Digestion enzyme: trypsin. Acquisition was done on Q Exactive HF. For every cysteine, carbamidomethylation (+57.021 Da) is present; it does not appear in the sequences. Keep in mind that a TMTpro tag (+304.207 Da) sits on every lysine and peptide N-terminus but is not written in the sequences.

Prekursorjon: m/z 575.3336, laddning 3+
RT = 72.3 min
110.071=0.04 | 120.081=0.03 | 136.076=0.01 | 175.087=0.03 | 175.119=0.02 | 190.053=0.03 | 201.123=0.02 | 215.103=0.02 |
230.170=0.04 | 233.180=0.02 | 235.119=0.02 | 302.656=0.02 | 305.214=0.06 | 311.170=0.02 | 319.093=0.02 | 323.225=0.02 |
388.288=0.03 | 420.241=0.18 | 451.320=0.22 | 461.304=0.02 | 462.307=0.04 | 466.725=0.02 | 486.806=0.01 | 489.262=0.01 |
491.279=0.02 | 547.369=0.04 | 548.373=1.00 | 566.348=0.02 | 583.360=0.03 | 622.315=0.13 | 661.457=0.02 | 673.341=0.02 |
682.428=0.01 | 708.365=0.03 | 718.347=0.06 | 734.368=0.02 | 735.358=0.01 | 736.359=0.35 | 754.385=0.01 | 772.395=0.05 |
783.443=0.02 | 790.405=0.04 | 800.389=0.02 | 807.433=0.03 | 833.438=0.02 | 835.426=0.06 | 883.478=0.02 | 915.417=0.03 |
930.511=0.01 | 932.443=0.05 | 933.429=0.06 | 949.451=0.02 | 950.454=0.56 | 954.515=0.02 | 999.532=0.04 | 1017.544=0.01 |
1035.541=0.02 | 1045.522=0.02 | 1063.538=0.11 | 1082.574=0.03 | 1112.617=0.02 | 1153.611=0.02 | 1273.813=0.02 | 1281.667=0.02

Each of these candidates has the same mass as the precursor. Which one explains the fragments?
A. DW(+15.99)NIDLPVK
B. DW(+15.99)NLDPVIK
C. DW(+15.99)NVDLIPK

It is C, DW(+15.99)NVDLIPK.

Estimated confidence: 90%
Fragment ions: 548.373 y2 | 950.454 b5 | 736.359 b3 | 451.320 y1 | 420.241 b1 | 622.315 b2 | 1063.538 b6 | 835.426 b4 | 718.347 b3-H2O | 933.429 b5-NH3 | 305.214 tag ion | 932.443 b5-H2O | 708.365 a3 | 807.433 a4 | 1035.541 a6 | 215.103 int. VD | 661.457 y3 | 1045.522 b6-H2O